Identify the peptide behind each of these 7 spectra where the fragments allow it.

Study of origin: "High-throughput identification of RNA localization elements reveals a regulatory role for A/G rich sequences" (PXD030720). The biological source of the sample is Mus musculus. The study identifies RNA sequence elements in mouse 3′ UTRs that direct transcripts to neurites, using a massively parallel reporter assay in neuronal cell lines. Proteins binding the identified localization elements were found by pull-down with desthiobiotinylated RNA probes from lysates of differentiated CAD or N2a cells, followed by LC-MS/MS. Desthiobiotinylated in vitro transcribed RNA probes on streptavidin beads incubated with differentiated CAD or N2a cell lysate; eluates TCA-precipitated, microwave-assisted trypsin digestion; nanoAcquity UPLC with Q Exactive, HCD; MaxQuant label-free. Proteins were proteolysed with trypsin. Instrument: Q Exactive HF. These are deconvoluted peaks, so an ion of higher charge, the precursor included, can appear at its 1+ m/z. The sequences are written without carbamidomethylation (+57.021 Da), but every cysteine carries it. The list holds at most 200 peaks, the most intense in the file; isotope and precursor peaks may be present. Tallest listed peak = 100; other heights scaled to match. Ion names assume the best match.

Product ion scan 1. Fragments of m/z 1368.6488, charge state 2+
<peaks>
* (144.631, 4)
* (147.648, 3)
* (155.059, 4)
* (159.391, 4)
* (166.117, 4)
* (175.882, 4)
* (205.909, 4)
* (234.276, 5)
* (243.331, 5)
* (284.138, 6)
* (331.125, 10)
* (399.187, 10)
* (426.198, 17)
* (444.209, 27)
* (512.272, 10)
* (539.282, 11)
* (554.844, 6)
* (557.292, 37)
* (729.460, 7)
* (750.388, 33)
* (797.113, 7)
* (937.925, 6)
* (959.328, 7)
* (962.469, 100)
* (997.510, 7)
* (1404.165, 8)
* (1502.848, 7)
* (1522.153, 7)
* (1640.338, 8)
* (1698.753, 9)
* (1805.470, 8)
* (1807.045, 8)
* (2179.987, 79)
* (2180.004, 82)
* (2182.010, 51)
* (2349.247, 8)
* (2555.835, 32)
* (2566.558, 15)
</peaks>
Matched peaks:
750.388 y8
962.469 y10 +PD
2180.004 y20
331.125 b4
444.209 b5 +L
557.292 b6 +I
426.198 b5-H2O
539.282 b6-H2O
284.138 internal PW
Peptide call: ASGDLIPWTVSEQFQDPDFGGLSGGR - tentative, 60%; else something else - tentative, 40%

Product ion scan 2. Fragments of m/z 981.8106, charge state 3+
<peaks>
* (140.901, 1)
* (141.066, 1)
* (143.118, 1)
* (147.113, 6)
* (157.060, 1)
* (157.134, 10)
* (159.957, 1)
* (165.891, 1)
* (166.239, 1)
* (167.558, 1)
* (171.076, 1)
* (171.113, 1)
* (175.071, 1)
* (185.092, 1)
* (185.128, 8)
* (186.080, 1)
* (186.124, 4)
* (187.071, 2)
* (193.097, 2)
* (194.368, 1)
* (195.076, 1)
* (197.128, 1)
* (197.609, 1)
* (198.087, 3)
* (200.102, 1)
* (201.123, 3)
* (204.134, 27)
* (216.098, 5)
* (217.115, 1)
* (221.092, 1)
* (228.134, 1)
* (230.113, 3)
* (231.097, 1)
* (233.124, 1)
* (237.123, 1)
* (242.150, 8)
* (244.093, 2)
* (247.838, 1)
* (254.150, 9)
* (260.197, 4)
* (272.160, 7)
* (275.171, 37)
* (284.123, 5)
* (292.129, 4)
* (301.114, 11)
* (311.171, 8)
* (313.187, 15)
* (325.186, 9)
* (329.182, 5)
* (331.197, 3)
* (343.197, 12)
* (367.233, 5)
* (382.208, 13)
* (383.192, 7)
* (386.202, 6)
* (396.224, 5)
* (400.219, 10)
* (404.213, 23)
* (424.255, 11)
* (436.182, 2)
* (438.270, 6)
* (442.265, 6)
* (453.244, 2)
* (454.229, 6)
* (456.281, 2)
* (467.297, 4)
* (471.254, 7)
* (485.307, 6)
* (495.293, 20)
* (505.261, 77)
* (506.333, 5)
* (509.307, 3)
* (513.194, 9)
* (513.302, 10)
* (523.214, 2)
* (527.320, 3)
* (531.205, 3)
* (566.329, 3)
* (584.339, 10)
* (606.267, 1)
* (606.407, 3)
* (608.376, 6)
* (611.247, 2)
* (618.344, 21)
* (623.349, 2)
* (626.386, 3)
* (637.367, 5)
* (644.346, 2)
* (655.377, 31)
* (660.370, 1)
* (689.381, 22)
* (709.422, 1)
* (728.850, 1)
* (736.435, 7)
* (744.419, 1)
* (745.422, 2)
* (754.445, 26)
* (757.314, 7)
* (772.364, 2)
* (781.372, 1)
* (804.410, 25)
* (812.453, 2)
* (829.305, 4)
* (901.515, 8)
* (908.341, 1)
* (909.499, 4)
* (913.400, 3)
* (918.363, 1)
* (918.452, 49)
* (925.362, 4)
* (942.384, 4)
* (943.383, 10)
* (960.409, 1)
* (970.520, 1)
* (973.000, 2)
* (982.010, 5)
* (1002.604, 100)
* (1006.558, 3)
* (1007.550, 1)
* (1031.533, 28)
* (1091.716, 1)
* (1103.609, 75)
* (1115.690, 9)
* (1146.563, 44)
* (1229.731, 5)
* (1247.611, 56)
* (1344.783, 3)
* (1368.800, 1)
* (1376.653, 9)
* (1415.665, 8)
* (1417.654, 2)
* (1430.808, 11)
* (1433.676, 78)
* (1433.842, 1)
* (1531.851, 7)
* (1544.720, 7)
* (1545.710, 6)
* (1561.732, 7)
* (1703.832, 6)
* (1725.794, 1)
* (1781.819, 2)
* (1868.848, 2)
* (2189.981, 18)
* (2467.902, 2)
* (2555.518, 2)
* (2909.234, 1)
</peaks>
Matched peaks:
147.113 y1 +K
204.134 y2 +G
275.171 y3 +A
404.213 y4 +E
505.261 y5 +T
618.344 y6 +I
689.381 y7 +A
804.410 y8 +D
918.452 y9 +N
1031.533 y10 +L
1146.563 y11 +D
1247.611 y12 +T
1376.653 y13 +E
1433.676 y14 +G
1561.732 y15 +Q
781.372 y15++
1781.819 y17 +GY
1868.848 y18 +S
2189.981 y21 +FSS
185.128 b2 +AL
313.187 b3 +Q
400.219 b4 +S
513.302 b5 +L
584.339 b6 +A
655.377 b7 +A
754.445 b8 +V
901.515 b9 +F
186.124 y2-H2O
386.202 y4-H2O
1415.665 y14-H2O
772.364 y15-H2O++
382.208 b4-H2O
383.192 b4-NH3
495.293 b5-H2O
566.329 b6-H2O
637.367 b7-H2O
736.435 b8-H2O
157.134 a2
485.307 a5
143.118 internal AV-CO
157.060 internal SS-H2O
171.113 internal AV
175.071 internal SS
187.071 internal GE
193.097 internal GY-CO
198.087 internal QS-H2O
201.123 internal SL
216.098 internal QS
221.092 internal GY
228.134 internal LN
231.097 internal ET
242.150 internal LQ
254.150 internal SLA-H2O
272.160 internal SLA
292.129 internal YQ
301.114 internal NDA
311.171 internal LQS-H2O
329.182 internal LQS
343.197 internal SLAA
436.182 internal SGYQ
442.265 internal LQSL
Peptide call: ALQSLAAVFSSSGYQGETDLNDAITEAGK - confident, 99%
Bond coverage: 25 of 28; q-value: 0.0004; Protein's organism: Mus musculus

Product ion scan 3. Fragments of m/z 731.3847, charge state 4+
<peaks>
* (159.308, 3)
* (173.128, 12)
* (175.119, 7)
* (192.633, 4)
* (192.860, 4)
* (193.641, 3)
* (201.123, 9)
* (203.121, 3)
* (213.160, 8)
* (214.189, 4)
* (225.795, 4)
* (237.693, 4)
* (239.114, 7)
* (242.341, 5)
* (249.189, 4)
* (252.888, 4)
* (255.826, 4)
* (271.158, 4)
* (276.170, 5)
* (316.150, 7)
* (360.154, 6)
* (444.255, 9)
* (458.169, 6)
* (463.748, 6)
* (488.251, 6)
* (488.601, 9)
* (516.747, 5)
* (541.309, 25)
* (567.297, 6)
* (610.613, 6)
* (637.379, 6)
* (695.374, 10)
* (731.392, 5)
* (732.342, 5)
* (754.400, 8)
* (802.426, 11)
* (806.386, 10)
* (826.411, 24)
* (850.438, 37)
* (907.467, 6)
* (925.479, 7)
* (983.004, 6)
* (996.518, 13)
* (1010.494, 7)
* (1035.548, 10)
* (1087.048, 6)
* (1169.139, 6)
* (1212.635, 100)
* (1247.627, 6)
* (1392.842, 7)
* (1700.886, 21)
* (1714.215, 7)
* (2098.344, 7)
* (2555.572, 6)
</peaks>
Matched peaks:
175.119 y1 +R
276.170 y2 +T
444.255 y4 +PA
541.309 y5 +P
271.158 y5++
1212.635 y11
850.438 y15++
567.297 y15+++
907.467 y16++ +N
239.114 b2 +HT
695.374 b6
826.411 b7 +M
925.479 b8 +V
996.518 b9 +A
360.154 internal PDF
488.251 internal PDFK
Peptide call: HTLITEMVALNPDFKPPADYKPPATR - fairly confident, 90%
Bond coverage: 12 of 25; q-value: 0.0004; Protein's organism: Mus musculus

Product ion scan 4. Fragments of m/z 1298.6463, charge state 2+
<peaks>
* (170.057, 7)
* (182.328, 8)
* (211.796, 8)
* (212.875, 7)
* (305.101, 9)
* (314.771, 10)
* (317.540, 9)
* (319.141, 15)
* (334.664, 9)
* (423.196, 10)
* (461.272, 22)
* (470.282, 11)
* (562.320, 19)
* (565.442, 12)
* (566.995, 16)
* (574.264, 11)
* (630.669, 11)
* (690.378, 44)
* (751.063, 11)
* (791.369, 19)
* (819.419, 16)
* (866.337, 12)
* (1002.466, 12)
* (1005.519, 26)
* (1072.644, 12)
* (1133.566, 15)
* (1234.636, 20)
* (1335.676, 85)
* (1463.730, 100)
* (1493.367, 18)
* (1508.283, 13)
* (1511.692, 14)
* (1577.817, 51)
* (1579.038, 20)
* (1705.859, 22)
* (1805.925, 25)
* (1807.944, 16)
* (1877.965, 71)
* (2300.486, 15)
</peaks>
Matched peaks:
461.272 y5
562.320 y6 +T
690.378 y8 +GA
819.419 y9 +E
1005.519 y11 +SV
1234.636 y13 +TQ
1335.676 y14 +T
1805.925 y18
319.141 b3 +NGF
791.369 b8
1133.566 b11 +TQL
574.264 b6-H2O
1002.466 b10-H2O
Peptide call: NGFSSVQATQLQTTQSVEGATGSAVK - fairly confident, 90%
Bond coverage: 10 of 25; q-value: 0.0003

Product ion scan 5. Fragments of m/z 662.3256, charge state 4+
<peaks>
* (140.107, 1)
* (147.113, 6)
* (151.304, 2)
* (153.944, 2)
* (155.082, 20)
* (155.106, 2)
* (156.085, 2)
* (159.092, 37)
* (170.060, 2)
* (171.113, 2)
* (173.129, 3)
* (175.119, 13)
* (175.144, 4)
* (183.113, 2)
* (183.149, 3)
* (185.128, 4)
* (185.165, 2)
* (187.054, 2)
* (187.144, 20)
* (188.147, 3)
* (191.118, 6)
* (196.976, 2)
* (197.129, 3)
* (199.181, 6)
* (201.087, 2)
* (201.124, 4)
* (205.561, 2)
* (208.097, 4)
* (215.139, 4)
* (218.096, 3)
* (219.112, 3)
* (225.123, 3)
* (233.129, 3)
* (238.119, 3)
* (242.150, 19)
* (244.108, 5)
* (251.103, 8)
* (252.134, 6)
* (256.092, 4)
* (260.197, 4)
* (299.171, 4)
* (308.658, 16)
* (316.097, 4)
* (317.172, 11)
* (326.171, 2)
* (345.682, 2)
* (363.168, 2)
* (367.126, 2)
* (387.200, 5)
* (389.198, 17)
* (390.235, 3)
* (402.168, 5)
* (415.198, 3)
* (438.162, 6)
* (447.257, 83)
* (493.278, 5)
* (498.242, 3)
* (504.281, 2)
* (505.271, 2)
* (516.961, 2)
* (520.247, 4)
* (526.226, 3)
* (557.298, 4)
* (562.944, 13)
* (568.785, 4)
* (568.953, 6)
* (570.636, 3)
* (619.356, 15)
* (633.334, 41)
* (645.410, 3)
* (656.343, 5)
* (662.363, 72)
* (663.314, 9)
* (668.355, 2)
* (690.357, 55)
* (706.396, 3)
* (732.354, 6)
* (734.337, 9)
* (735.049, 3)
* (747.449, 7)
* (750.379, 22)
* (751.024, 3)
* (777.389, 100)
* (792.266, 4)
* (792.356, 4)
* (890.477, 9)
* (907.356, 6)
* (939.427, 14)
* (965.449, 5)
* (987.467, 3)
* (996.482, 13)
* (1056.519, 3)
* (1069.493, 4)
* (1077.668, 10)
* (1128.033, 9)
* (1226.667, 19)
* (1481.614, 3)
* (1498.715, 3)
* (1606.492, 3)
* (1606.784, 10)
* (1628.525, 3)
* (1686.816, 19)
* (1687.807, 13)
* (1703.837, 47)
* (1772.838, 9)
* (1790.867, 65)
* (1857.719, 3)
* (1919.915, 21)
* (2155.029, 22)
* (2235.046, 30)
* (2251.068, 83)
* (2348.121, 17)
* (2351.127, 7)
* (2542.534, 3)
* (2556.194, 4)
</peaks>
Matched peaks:
175.119 y1 +R
1056.519 y9
750.379 y14++
2348.121 y22
242.150 b2 +LQ
299.171 b3 +G
1919.915 b19
520.247 y9-NH3++
225.123 b2-NH3
1686.816 b17-NH3
1687.807 b17-NH3 isotope
Peptide call: LQGAKDISSSCSLAATLESDATHQR - fairly confident, 90%
Bond coverage: 6 of 24; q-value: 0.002; Protein's organism: Mus musculus

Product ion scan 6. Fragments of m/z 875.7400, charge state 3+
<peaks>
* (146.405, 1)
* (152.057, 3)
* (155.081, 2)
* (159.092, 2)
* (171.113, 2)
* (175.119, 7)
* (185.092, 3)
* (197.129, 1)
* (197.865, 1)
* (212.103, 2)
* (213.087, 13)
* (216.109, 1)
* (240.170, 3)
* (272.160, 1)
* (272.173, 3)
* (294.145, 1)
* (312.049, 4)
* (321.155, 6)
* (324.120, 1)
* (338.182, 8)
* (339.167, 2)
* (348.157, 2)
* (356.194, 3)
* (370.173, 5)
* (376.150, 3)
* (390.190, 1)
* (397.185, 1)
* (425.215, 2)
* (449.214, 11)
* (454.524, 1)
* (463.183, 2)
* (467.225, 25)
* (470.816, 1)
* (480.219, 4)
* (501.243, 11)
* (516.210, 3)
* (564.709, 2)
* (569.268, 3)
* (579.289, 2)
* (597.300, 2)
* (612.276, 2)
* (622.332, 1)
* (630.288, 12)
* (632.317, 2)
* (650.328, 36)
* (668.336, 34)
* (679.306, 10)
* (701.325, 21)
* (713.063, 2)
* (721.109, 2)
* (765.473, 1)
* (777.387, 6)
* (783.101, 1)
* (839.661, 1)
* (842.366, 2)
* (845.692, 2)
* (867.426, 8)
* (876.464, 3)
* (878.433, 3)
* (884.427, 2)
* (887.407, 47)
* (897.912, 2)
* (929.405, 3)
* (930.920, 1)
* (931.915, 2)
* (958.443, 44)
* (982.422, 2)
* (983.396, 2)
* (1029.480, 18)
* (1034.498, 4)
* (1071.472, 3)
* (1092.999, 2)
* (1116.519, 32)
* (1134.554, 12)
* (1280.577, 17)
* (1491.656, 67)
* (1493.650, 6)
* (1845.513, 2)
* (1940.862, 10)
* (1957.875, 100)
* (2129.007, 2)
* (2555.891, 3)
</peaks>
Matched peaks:
175.119 y1 +R
338.182 y2 +Y
501.243 y3 +Y
630.288 y4 +E
701.325 y5 +A
887.407 y6 +W
958.443 y7 +A
1029.480 y8 +A
1116.519 y9 +S
1491.656 y12 +PDY
930.920 y16++
1957.875 y17 +P
171.113 b2 +VA
272.160 b3 +T
597.300 b8
668.336 b9 +A
1134.554 b14
321.155 y2-NH3
612.276 y4-H2O
1940.862 y17-NH3
425.215 b6-H2O
579.289 b8-H2O
650.328 b9-H2O
155.081 internal GP
185.092 internal PD-CO
212.103 internal GGP
213.087 internal PD
339.167 internal PPGS
370.173 internal PGSQ
376.150 internal PDY
463.183 internal PDYS
467.225 internal PPGSQ
159.092 immonium W
Peptide call: VATGGGPGAPPGSQPDYSAAWAEYYR - confident, 99%
Bond coverage: 15 of 25; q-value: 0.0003; Protein's organism: Mus musculus

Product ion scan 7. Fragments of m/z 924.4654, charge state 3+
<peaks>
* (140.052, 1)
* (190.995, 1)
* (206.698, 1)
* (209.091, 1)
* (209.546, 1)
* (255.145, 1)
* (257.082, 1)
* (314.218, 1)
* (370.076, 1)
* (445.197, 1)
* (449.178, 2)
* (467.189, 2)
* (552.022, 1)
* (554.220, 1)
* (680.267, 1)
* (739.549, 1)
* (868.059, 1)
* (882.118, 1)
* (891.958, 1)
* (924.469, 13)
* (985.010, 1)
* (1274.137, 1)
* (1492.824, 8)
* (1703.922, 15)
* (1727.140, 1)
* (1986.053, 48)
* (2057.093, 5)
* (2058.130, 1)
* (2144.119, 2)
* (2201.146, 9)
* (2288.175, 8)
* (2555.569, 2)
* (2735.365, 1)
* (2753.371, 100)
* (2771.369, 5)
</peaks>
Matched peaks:
1492.824 y15
1703.922 y17 +PN
1986.053 y20 +PGQ
2057.093 y21 +A
2144.119 y22 +S
2201.146 y23 +G
2288.175 y24 +S
985.010 y20-NH3++
209.091 b2-NH3
467.189 b5-NH3
554.220 b6-NH3
255.145 a3
924.469 parent+++
2771.369 parent
Peptide call: QPGSNSGSAPGQPNPGTARPTLSSGPVPR - fairly confident, 90%
Bond coverage: 7 of 28; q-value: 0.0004; Protein's organism: Mus musculus